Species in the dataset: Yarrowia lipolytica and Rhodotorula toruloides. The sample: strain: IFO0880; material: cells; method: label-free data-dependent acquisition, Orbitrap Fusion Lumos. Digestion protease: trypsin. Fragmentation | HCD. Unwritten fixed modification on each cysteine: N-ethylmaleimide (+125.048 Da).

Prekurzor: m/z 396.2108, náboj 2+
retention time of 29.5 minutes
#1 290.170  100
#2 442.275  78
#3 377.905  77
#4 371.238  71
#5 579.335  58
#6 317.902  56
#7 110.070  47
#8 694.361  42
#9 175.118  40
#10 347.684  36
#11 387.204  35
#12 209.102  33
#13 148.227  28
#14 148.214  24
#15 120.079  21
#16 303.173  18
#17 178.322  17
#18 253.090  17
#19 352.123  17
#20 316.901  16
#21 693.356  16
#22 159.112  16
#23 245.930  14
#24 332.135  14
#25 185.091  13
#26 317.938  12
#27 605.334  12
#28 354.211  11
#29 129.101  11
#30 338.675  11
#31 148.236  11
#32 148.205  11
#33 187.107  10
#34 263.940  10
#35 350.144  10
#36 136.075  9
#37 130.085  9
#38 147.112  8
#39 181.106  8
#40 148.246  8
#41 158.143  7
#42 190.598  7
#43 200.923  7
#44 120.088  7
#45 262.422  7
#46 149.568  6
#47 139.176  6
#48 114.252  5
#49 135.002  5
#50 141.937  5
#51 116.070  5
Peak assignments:
175.118: y1
371.238: y3
442.275: y4
579.335: y5
290.170: y5^2+
694.361: y6
347.684: y6^2+
350.144: b3
354.211: y3-NH3
338.675: y6-H2O^2+
332.135: b3-H2O
185.091: a2
387.204: parent-H2O^2+
181.106: int HA-CO
209.102: int HA
253.090: int DH
110.070: Imm-H
Best candidate: PDHAPVR (confidence 98%)
Elemental formula: C34H54N12O10
Calculated monoisotopic mass: 790.4086 Da
Observed mass: 790.407 Da